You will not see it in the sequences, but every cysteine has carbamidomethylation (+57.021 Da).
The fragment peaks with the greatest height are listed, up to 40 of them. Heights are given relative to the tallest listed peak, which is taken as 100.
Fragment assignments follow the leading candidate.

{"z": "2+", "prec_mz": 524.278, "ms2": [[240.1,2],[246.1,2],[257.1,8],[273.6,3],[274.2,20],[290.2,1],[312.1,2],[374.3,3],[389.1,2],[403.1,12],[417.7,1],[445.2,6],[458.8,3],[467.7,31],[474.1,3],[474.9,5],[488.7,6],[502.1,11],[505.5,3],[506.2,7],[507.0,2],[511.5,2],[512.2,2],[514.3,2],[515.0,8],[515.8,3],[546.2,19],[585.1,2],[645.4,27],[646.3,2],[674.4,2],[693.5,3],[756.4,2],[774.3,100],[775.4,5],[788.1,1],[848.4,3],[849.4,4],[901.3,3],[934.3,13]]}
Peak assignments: 374.3 = y3 +NLK; 445.2 = y4 +A; 546.2 = y5 +T; 273.6 = y5++; 645.4 = y6 +V; 774.3 = y7 +E; 934.3 = y8 +C; 467.7 = y8++; 274.2 = b2 +IC; 403.1 = b3 +E; 502.1 = b4 +V; 674.4 = b6 +TA; 901.3 = b8 +NL; 756.4 = y7-H2O; 585.1 = b5-H2O; 246.1 = a2; 474.1 = a4; 515.0 = parent-H2O++; 775.4 = y7 M+1
ID: ICEVTANLK
How sure: confident, 99%
Modifications: only the fixed ones
Molecular formula: C44H78N12O15S
Matched intensity: 81%
Backbone bonds with an ion: 7 of 8
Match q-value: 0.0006
Taxon: Oryza sativa
Measured neutral mass: 1046.541 Da
Stretches of unproven order: N7-L8

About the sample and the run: Source species: Oryza sativa. Tryptic digests of cultured rice cell proteins, optionally fractionated by SCX or IEF; nanoLC-MS/MS on an LTQ Orbitrap hybrid ion trap-orbitrap. Enzyme used for proteolysis: trypsin. Data were collected on LTQ Orbitrap. Fragment m/z values are accurate only to about 0.5.